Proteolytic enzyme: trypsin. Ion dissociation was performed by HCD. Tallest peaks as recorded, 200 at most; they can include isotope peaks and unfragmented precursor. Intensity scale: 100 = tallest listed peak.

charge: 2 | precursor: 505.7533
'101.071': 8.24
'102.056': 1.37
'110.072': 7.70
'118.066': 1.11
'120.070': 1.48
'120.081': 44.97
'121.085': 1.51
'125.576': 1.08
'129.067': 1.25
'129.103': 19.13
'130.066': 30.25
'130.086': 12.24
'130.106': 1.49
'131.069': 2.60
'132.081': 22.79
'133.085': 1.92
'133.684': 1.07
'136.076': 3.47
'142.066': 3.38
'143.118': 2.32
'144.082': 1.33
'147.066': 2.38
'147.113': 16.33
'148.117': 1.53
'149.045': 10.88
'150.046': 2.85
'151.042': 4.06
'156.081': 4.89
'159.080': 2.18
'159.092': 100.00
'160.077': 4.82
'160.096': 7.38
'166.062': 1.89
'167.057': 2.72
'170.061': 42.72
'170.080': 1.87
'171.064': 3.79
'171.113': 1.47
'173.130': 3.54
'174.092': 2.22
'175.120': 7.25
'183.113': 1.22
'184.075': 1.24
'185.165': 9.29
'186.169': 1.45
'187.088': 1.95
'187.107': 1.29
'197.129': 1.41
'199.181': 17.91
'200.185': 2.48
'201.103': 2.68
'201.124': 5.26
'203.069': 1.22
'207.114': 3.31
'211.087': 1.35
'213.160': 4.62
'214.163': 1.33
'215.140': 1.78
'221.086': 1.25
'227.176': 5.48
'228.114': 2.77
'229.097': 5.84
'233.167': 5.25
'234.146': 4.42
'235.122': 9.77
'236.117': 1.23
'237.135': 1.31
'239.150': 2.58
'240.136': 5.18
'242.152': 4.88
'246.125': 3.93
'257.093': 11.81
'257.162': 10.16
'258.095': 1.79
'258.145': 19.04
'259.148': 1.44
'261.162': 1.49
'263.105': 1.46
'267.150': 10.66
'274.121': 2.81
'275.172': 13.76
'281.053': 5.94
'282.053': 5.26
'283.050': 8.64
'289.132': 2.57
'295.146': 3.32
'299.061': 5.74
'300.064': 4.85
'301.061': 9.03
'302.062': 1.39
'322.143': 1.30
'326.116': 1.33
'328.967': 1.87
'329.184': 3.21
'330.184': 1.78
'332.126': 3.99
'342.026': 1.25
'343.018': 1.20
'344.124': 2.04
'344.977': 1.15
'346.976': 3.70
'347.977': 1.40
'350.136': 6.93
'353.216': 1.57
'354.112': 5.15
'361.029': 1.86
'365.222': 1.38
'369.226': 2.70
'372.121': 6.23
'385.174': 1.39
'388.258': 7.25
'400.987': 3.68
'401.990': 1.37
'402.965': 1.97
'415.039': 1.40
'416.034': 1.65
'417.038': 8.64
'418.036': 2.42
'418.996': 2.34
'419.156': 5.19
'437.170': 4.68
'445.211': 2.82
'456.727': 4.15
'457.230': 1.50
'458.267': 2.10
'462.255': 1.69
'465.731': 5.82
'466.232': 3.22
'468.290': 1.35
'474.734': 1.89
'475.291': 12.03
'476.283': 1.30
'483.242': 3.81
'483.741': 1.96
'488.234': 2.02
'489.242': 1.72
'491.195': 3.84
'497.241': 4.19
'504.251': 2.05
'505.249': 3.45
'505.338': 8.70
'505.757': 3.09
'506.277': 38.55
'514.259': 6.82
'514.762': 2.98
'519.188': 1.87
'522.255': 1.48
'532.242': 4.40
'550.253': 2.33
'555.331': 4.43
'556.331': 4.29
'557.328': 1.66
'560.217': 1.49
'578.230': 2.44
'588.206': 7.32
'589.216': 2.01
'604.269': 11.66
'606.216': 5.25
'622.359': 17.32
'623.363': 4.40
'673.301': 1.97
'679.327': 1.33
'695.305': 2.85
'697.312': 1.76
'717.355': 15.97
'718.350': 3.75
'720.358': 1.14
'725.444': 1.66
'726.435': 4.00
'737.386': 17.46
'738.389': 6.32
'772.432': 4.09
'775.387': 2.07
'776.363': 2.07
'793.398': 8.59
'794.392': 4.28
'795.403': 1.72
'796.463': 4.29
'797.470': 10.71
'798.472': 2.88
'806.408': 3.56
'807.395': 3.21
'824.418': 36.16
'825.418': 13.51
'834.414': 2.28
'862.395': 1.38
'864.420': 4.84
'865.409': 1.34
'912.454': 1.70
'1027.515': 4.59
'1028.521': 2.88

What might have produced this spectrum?
WSDFSLQK - firm, 99%

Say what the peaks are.
  147.113 y1
  275.172 y2
  388.258 y3
  475.291 y4
  622.359 y5
  737.386 y6
  824.418 y7
  274.121 b2
  129.103 y1-H2O
  130.086 y1-NH3
  257.162 y2-H2O
  258.145 y2-NH3
  458.267 y4-NH3
  720.358 y6-NH3
  806.408 y7-H2O
  807.395 y7-NH3
  246.125 a2
  497.241 prec-NH3^2
  505.757 prec^2
  329.184 internal SLQ
  332.126 internal SDF-H2O
  350.136 internal SDF
  437.170 internal SDFS
  101.071 immonium Q
  120.081 immonium F
  159.092 immonium W
  121.085 immonium F iso1
  130.106 y1-H2O iso1
  148.117 y1 iso1
  160.096 immonium W iso1
  259.148 y2-NH3 iso1
  623.363 y5 iso1
  738.389 y6 iso1
  825.418 y7 iso1

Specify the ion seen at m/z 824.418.
The ion y7 accounts for m/z 824.418: the last 7 residues (SDFSLQK), charge 1+.

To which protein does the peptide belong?
Cytochrome c oxidase assembly protein COX20, mitochondrial (COX20, Q04935), residues 74 to 81.